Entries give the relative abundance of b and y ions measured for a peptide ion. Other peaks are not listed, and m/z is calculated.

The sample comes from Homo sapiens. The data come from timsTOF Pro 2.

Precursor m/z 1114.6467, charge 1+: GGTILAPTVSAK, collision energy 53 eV
(329.1819 751) "b4", (602.3508 1000) "y6", (610.3559 882) "b7", (673.3879 739) "y7", (786.4720 596) "y8", (810.4720 689) "b9"
(897.5040 640) "b10", (899.5560 534) "y9"

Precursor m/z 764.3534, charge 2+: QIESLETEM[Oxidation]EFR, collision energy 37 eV
(571.3086 673) "b5", (828.3557 442) "y6", (957.3983 570) "y7", (1070.4823 1000) "y8", (1157.5143 410) "y9", (1286.5569 846) "y10"

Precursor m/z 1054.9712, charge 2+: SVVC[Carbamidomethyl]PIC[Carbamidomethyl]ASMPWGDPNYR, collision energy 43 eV
(549.2780 388) "y4", (656.3436 1000) "b6", (721.3264 511) "y6", (816.3743 379) "b7", (1004.4584 564) "y8", (1105.4839 480) "b10"
(1135.4989 304) "y9", (1222.5310 652) "y10"

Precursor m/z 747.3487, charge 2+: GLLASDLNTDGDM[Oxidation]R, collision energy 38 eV
(284.1969 916) "b3", (322.1544 679) "y2", (557.2930 295) "b6", (710.2774 258) "y6", (824.3203 1000) "y7", (1052.4313 53) "y9"
(1139.4634 447) "y10", (1210.5005 111) "y11"

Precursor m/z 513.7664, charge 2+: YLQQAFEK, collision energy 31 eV
(276.1554 789) "y2", (277.1547 634) "b2", (405.2133 634) "b3", (423.2238 639) "y3", (494.2609 680) "y4", (533.2719 531) "b4"
(604.3090 351) "b5", (622.3195 299) "y5", (750.3781 1000) "y6", (751.3774 814) "b6", (863.4622 423) "y7"

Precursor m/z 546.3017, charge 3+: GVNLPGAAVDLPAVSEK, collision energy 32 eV
(267.1501 467) "y5++", (271.1401 828) "b3", (363.1874 421) "y3", (462.2558 379) "y4", (609.3355 568) "b7", (627.3405 702) "y13++"
(630.3457 1000) "y6", (680.3726 295) "b8", (743.4298 239) "y7", (858.4567 491) "y8", (894.4680 263) "b10", (957.5251 172) "y9"
(1028.5623 260) "y10"

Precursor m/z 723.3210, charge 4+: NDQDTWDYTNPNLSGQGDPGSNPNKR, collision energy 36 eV
(358.1357 350) "b3", (358.1959 437) "y6++", (386.7067 533) "y7++", (417.2568 467) "y3", (435.2330 1000) "y8++", (473.1627 443) "b4"
(514.3096 355) "y4", (521.2573 517) "y10++", (574.2103 104) "b5", (613.7972 514) "y12++", (628.3525 434) "y5", (657.3133 524) "y13++"
(713.8553 249) "y14++", (715.3846 314) "y6", (760.2897 227) "b6", (770.8768 536) "y15++", (819.4031 606) "y16++", (869.4588 549) "y8"
(875.3166 358) "b7", (926.9484 413) "y18++", (984.4857 238) "y9", (1038.3799 281) "b8", (1041.5072 353) "y10"

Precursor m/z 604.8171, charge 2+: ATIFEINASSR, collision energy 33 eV
(286.1761 552) "b3", (349.1830 148) "y3", (420.2201 223) "y4", (433.2445 281) "b4", (534.2631 1000) "y5", (562.2872 324) "b5"
(647.3471 469) "y6", (675.3712 272) "b6", (776.3897 213) "y7", (860.4512 116) "b8", (923.4581 387) "y8", (1036.5422 70) "y9"